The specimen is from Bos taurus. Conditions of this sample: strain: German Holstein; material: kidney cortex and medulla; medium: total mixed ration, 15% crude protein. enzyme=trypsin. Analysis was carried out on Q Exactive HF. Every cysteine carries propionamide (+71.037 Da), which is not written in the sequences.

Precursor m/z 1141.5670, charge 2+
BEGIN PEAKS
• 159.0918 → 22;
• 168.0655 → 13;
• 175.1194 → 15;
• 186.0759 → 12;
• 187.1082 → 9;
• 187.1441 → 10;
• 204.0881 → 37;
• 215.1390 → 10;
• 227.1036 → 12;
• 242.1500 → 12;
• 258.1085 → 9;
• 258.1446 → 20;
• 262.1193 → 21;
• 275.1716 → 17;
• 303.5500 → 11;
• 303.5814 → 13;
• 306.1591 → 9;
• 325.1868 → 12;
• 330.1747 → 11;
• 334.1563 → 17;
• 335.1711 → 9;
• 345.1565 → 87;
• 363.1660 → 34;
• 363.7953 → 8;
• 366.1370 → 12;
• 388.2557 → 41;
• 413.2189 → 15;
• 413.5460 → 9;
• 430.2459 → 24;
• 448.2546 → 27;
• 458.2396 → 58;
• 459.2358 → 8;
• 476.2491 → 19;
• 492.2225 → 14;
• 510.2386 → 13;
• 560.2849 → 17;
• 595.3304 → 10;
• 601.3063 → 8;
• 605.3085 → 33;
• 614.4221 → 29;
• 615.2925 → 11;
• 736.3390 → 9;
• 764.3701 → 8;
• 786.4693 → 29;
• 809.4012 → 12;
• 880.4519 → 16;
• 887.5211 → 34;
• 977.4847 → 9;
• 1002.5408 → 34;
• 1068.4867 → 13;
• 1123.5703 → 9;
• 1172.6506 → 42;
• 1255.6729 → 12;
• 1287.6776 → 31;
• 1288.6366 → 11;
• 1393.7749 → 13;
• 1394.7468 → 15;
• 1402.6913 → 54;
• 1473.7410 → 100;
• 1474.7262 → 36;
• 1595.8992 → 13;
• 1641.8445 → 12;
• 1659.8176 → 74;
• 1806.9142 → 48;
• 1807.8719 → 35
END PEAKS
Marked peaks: y2 (275.1716), y3 (388.2557), y5 (614.4221), y7 (786.4693), y8 (887.5211), y9 (1002.5408), y11 (1172.6506), y12 (1287.6776), y13 (1402.6913), y14 (1473.7410), y15 (1659.8176), b3 (262.1193), b4 (363.1660), b5 (476.2491), b7 (809.4012), y2-17 (258.1446), b4-18 (345.1565), b5-18 (458.2396), b6-18 (605.3085), a4 (335.1711), a5 (448.2546), internal TI-28 (187.1441), internal TI (215.1390), internal LQ (242.1500), internal FW-28 (306.1591), internal FW (334.1563), imm W (159.0918)
Sequence: GGFTIFWADDGLDTGDLLLQK 0.99
Modifications: none; Monoisotopic mass: 2281.1267 Da; Share of listed intensity explained: 61%; Protein: 10-formyltetrahydrofolate dehydrogenase (ALDH1L1, E1BMG9); Residues whose order the peaks leave open: G1-F3, G11-L12, G15-D16, Q20-K21